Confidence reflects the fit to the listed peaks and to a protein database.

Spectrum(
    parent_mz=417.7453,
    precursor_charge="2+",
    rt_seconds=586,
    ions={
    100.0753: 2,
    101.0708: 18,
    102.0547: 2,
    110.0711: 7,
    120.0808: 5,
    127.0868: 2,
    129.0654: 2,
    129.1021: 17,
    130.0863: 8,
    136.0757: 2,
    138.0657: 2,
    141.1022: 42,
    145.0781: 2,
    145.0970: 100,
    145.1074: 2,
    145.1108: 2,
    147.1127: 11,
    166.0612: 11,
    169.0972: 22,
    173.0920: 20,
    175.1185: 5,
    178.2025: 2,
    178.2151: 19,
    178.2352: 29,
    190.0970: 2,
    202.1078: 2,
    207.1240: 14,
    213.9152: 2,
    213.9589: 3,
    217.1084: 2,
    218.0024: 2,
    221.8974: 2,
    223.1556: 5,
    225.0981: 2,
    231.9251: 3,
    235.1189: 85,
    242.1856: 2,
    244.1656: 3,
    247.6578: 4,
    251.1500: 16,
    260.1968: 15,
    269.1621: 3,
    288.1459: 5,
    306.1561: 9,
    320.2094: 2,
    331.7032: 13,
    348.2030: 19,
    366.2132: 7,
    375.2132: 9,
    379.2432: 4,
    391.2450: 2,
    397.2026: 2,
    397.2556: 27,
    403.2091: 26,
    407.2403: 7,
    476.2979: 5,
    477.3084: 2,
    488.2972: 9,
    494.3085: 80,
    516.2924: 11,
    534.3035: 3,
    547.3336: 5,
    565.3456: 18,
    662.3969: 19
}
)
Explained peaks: y1 +K = 147.1127; y2 +L = 260.1968; y3 +H = 397.2556; y4 +P = 494.3085; y4++ = 247.6578; y5 +A = 565.3456; y6 +P = 662.3969; y6++ = 331.7032; b2 +TA = 173.0920; y1-H2O = 129.1021; y1-NH3 = 130.0863; y2-H2O = 242.1856; y3-H2O = 379.2432; y4-H2O = 476.2979; a2 = 145.0970; int(AP-CO) = 141.1022; int(AP) = 169.0972; int(PH-CO) = 207.1240; int(HL-CO) = 223.1556; int(PH) = 235.1189; int(HL) = 251.1500; int(APH) = 306.1561; int(PHL) = 348.2030; int(PAPH) = 403.2091; int(PAPHL) = 516.2924; immonium H = 110.0711
Interpretation: TAPAPHLK
Match confidence: 0.99
Chemical formula: C38H63N11O10 | Calculated mass: 833.4759 Da | Precursor error: +0.1 ppm | Bonds covered: 6 of 7 | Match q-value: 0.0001

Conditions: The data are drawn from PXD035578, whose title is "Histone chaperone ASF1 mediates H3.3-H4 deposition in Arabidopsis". The sample originates from Arabidopsis thaliana. Sample details: strain: Col-0; method: IP-MS, 140 min gradient, Orbitrap. Protease for the digest: trypsin. Fragment ions were generated by HCD.